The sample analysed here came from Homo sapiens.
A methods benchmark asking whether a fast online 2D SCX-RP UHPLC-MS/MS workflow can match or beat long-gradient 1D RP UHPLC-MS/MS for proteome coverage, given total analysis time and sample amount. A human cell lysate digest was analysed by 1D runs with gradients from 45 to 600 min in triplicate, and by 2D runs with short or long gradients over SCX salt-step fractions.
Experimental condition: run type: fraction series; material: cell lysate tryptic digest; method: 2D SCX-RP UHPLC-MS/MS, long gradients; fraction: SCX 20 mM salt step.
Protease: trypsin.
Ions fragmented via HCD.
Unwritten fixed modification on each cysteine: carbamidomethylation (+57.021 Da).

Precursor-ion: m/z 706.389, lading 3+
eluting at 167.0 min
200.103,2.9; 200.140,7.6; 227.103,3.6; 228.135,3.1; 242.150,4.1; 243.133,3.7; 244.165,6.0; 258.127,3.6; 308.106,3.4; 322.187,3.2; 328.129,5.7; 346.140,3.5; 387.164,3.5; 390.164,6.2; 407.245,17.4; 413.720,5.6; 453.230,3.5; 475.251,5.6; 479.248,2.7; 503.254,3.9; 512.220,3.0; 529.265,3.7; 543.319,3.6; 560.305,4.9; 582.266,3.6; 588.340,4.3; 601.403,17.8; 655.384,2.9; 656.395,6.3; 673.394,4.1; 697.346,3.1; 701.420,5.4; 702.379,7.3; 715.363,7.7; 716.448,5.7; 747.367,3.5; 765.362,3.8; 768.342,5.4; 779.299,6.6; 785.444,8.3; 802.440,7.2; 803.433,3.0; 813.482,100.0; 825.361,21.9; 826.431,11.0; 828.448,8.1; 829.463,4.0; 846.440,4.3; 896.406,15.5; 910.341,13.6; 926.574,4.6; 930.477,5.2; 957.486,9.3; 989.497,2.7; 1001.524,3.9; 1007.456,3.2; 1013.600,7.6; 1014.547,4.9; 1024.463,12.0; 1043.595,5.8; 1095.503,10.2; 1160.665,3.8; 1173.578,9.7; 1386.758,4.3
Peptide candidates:
  (carb)-EKLDSVIEFSIPDSLLIR [90%]
Modifications: carbamylation on the N-terminus | Elemental formula: C95H157N23O31 | Bonds covered: 8 of 17 | From protein: Adenylate kinase 2, mitochondrial (AK2, P54819) | Location: 120-137 | Precursor neutral mass: 2116.145 Da
Marked peaks: y5 = 601.403 | y7 = 813.482 | y7 2+ = 407.245 | y8 = 926.574 | y9 = 1013.600 | y10 = 1160.665 | b4 = 529.265 | b6 = 715.363 | b7 = 828.448 | b8 = 957.486 | b8 2+ = 479.248 | b6-H2O = 697.346 | b10-H2O = 1173.578 | internal IE = 243.133